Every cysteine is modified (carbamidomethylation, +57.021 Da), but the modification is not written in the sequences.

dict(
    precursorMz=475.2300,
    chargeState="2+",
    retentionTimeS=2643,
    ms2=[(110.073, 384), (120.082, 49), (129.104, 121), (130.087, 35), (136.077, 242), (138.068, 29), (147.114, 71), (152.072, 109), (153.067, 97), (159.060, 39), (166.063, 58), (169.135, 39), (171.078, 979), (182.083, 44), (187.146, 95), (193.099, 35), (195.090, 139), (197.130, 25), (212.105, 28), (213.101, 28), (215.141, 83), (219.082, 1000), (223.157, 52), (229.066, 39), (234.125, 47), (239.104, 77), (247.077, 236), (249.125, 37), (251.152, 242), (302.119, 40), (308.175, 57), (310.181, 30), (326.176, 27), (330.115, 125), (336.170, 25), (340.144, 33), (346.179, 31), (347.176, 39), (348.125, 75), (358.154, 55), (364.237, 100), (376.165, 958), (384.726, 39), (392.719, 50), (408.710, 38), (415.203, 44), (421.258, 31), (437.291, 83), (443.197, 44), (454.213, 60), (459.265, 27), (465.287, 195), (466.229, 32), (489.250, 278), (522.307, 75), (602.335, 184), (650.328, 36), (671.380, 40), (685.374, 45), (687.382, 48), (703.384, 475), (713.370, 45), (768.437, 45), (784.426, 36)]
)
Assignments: 219.082 is a2, 376.165 is y3, 703.384 is y6, 110.073 is imm. H, 489.250 is y4, 136.077 is imm. Y, 251.152 is int. IH, 247.077 is b2, 465.287 is int. TLIH, 602.335 is y5, 195.090 is int. HG, 330.115 is b3-H2O, 364.237 is int. LIH, 187.146 is int. TL-CO, 215.141 is int. TL, 239.104 is y2, 348.125 is b3, 308.175 is int. IHG, 358.154 is y3-H2O, 223.157 is int. IH-CO, 685.374 is y6-H2O, 182.083 is y1, 443.197 is b4-H2O, 229.066 is b2-H2O, 347.176 is b6-H2O++, 408.710 is y7-H2O++, 466.229 is prec-H2O++, 421.258 is int. LIHG, 459.265 is int. MTLI, 197.130 is int. TL-H2O
Call: DMTLIHGY (very strong)
Modified residues: none
Chemical formula: C42H64N10O13S
Monoisotopic mass: 948.4375 Da
Backbone bonds with an ion: 6 of 7
Protein: Exocyst complex component 3 (EXOC3, O60645)
Protein positions: 169-176
Organism: Homo sapiens
Measured neutral mass: 948.445 Da
Residues the ladder does not order: D1-M2

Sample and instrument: The sample was prepared from Homo sapiens. Spectra were acquired by HCD fragmentation.